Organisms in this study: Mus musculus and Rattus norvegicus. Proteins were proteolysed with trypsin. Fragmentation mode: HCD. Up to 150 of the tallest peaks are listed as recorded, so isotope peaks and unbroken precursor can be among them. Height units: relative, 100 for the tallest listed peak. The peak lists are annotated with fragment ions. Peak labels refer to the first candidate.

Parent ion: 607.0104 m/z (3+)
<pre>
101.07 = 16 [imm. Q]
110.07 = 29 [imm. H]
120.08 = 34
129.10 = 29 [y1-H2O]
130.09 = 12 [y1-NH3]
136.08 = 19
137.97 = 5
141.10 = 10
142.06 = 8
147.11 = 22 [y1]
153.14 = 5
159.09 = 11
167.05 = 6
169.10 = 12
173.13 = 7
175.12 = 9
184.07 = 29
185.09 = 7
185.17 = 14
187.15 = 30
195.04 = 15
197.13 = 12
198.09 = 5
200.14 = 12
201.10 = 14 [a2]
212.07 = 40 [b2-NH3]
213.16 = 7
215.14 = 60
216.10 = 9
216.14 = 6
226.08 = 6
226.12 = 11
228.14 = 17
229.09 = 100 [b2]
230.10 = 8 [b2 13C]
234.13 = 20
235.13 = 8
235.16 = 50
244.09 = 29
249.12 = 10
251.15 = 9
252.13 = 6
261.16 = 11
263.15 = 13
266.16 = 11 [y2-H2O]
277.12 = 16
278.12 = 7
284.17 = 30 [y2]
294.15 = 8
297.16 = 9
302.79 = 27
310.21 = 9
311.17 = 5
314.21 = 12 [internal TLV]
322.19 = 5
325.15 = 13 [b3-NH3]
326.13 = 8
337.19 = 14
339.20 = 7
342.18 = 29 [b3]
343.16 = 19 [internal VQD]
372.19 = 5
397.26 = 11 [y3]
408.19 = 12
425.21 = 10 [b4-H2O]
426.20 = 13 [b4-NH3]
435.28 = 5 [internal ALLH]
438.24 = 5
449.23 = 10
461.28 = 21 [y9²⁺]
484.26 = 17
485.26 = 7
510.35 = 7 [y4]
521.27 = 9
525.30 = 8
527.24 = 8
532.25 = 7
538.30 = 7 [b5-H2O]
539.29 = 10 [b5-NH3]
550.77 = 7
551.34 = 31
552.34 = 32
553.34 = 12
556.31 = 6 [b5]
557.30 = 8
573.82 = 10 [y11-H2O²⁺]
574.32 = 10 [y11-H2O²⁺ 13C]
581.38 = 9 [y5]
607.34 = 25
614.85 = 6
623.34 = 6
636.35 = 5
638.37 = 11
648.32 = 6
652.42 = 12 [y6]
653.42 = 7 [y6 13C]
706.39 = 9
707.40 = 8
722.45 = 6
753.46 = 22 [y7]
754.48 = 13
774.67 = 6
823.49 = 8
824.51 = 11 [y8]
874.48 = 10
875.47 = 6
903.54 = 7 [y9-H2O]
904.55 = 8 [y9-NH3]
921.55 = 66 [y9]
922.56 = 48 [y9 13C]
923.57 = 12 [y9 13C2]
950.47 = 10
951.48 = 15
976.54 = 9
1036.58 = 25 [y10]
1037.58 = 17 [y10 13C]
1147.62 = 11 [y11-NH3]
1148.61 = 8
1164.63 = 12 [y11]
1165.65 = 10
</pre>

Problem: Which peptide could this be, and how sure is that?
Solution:
1. NNITLVQDPATAALLHK - almost certain, 99%